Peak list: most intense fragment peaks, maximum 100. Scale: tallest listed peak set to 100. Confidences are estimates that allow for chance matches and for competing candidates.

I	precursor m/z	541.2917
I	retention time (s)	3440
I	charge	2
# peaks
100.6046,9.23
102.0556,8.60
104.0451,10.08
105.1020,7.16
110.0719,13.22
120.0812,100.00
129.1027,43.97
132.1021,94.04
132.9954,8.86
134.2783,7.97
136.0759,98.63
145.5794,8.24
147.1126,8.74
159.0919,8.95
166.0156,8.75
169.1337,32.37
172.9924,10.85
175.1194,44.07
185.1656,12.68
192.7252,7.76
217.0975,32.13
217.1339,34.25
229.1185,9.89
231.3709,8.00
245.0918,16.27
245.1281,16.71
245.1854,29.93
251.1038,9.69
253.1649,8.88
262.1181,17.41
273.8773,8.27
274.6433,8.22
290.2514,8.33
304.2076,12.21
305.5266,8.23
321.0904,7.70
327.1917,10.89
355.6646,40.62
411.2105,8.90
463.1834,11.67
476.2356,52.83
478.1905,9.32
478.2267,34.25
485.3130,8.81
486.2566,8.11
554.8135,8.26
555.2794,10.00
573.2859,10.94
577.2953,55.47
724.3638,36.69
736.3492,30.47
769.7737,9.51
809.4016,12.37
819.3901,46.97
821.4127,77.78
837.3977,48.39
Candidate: KVEESYTIL
Match confidence: 99%
Next best: nothing close
PTMs: none | Molecular formula: C49H80N10O17 | Monoisotopic mass: 1080.5703 Da | Error: -1.3 ppm | Share of listed intensity explained: 30% | Species: Homo sapiens | Neutral mass: 1080.569 Da
Marked peaks:
- 136.0759: imm(Y)
- 132.1021: y1
- 837.3977: b7
- 819.3901: b7-H2O
- 736.3492: b6
- 245.1854: y2
- 809.4016: a7
- 573.2859: b5
- 555.2794: b5-H2O
- 102.0556: imm(E)
- 486.2566: b4

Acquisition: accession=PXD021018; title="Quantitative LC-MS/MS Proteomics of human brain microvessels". Organism: Homo sapiens. Sample details: material: brain microvessels; extract: tryptic peptides (FASP). The sample was digested using trypsin. Spectra from Q Exactive HF, fragmentation method HCD.